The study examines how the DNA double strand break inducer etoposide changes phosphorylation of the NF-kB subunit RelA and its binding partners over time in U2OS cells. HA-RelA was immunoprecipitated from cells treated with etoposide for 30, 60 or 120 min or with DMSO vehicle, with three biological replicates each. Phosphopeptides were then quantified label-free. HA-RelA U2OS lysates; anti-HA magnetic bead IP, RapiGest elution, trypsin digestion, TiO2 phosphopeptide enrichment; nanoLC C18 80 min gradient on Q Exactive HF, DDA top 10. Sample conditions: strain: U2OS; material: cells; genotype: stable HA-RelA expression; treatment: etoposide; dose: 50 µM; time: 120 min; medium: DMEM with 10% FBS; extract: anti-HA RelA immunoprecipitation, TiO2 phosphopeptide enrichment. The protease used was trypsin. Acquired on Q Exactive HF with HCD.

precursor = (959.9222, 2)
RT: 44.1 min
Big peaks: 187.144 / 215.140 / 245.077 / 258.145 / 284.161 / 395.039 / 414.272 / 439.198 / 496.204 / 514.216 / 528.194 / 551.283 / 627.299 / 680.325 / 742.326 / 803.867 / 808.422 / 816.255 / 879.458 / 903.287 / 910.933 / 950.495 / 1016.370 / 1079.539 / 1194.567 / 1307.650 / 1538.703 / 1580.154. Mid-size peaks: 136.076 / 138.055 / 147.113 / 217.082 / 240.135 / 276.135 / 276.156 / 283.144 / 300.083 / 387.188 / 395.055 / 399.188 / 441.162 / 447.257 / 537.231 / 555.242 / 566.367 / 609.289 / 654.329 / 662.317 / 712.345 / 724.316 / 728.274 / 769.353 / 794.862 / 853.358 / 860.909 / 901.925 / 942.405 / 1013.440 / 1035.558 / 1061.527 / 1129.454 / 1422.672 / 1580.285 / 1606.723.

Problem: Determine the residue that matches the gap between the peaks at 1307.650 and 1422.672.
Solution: Subtraction gives 115.022, which matches the residue mass of aspartate (D) (115.027).

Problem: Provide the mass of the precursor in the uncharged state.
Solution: Take the m/z, subtract 1.00728, multiply what remains by 2, and you get 1917.830 Da.

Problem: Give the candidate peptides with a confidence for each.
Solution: TLS(+79.97)DDLDEAAKEFQEK (0.99)

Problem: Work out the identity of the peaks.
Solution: 147.113 y1, 276.156 y2, 551.283 y4, 680.325 y5, 808.422 y6, 879.458 y7, 950.495 y8, 1079.539 y9, 1194.567 y10, 1307.650 y11, 654.329 y11(2+), 1422.672 y12, 769.353 y13(2+), 215.140 b2, 258.145 y2-H2O, 387.188 y3-NH3, 662.317 y5-H2O, 1061.527 y9-H2O, 1606.723 y14-H3PO4, 803.867 y14-H3PO4(2+), 284.161 b3-H3PO4, 399.188 b4-H3PO4, 514.216 b5-H3PO4, 627.299 b6-H3PO4, 742.326 b7-H3PO4, 942.405 b9-H3PO4, 1013.440 b10-H3PO4, 187.144 a2, 910.933 parent-H3PO4(2+), 217.082 DE-CO internal, 245.077 DE internal, 276.135 FQ internal

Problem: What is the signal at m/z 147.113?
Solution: m/z 147.113, ion y1, the last residue (K), charge 1+.